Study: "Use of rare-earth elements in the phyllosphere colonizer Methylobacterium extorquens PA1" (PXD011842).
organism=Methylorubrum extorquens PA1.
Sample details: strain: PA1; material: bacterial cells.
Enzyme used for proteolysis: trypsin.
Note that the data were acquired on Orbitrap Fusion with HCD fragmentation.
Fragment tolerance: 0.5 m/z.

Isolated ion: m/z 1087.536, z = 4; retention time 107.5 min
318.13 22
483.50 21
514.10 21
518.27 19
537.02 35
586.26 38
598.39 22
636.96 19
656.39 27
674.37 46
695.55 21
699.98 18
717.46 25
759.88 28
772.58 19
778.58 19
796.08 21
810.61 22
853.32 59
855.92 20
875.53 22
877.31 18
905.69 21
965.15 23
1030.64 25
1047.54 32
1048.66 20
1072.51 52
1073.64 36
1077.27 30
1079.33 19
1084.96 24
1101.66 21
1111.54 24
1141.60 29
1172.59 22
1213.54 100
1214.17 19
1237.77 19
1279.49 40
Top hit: TTDVTGVC(+57.02)TLPEGTEMVMPGDNVTMDVVLIVPVAMEEKLR
Conf.: weak
Fragment assignments: 1213.54 y22^2+, 1072.51 y9, 674.37 y5 or b7, 586.26 y10^2+, 1073.64 y9 iso1, 537.02 y9^2+, 656.39 y5-H2O or b7-H2O, 318.13 b3, 855.92 y15^2+, 518.27 b5